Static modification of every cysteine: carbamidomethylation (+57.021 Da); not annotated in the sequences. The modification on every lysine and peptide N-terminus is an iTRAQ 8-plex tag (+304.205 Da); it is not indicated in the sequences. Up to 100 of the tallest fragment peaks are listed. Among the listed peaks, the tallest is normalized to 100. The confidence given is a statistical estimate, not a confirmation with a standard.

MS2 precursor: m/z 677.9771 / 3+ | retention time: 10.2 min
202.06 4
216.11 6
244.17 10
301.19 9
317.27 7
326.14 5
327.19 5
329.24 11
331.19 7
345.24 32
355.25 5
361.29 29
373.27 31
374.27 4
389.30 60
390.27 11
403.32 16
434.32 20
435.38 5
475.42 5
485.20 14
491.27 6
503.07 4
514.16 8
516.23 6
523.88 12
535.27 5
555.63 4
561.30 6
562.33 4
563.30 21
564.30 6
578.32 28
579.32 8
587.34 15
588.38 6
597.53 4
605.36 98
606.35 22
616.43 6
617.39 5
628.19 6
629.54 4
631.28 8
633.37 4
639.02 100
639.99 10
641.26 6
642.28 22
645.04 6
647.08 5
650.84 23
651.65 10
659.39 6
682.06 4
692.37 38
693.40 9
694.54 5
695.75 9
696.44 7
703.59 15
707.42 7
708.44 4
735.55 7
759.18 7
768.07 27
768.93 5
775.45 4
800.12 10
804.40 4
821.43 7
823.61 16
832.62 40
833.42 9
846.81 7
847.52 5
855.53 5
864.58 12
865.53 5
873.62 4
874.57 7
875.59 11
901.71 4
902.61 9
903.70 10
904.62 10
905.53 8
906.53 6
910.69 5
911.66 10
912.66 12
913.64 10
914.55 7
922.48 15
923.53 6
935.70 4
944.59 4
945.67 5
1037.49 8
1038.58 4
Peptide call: EEEM(ox)RDTNESTNTR, probability 99%
Bonds covered: 9 of 13
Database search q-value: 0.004
Residues whose order the peaks leave open: M4-R5, T7-N8, N12-R14
Fragment ions: [(390.27, "y3"), (491.27, "y4"), (578.32, "y5"), (707.42, "y6"), (922.48, "y8"), (1037.49, "y9"), (800.12, "y13^2"), (434.32, "b1"), (563.30, "b2"), (692.37, "b3"), (561.30, "y5-17"), (435.38, "b1 isotope"), (564.30, "b2 isotope"), (579.32, "y5 isotope"), (693.40, "b3 isotope"), (708.44, "y6 isotope"), (923.53, "y8 isotope"), (1038.58, "y9 isotope")]

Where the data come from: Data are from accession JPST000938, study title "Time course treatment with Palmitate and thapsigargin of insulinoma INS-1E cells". Sample from Rattus rattus. Experimental condition: material: INS-1E insulinoma cells; strain: INS-1E. Proteins were proteolysed with trypsin. MS2 spectra: CID, acquired on LTQ Orbitrap Velos. Low-resolution MS/MS; allow 0.5 m/z on fragment masses.